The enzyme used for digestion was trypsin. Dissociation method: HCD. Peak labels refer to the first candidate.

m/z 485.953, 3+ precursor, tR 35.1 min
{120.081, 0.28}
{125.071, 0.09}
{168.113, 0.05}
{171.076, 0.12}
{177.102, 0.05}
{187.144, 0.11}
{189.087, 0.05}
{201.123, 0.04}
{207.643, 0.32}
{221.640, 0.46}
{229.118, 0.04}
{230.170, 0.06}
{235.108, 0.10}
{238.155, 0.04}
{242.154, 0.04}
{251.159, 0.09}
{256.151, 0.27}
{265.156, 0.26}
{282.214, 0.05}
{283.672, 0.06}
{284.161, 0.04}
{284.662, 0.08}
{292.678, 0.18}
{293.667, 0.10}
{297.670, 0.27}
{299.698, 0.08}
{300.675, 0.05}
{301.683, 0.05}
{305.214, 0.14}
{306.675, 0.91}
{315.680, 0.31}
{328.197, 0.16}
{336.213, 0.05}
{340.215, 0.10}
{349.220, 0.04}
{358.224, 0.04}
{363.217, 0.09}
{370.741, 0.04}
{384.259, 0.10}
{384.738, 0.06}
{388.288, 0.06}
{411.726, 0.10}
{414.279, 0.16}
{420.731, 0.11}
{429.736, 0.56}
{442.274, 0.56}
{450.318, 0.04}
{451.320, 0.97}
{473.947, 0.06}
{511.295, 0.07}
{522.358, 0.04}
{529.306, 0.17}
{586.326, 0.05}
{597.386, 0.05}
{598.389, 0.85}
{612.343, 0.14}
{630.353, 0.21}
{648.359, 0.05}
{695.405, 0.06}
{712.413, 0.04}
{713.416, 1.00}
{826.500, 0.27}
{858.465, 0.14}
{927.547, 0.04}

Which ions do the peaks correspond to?
* 451.320 = y1
* 598.389 = y2
* 299.698 = y2(2+)
* 713.416 = y3
* 826.500 = y4
* 927.547 = y5
* 442.274 = b1
* 221.640 = b1(2+)
* 529.306 = b2
* 265.156 = b2(2+)
* 630.353 = b3
* 315.680 = b3(2+)
* 858.465 = b5
* 429.736 = b5(2+)
* 695.405 = y3-H2O
* 511.295 = b2-H2O
* 256.151 = b2-H2O(2+)
* 612.343 = b3-H2O
* 306.675 = b3-H2O(2+)
* 363.217 = b4-H2O(2+)
* 420.731 = b5-H2O(2+)
* 414.279 = a1
* 171.076 = internal ST-H2O
* 189.087 = internal ST
* 201.123 = internal LD-CO
* 229.118 = internal LD
* 120.081 = immonium F
* 305.214 = cleaved tag

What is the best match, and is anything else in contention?
- [TMTpro]-HSTLDFK[TMTpro], probability 99%

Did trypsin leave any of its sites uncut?
No missed cleavages.

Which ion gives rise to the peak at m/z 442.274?
The annotation at m/z 442.274 is b1, which stands for the first residue (H), charge 1+.

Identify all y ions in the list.
y1, y2, y3, y4 and y5.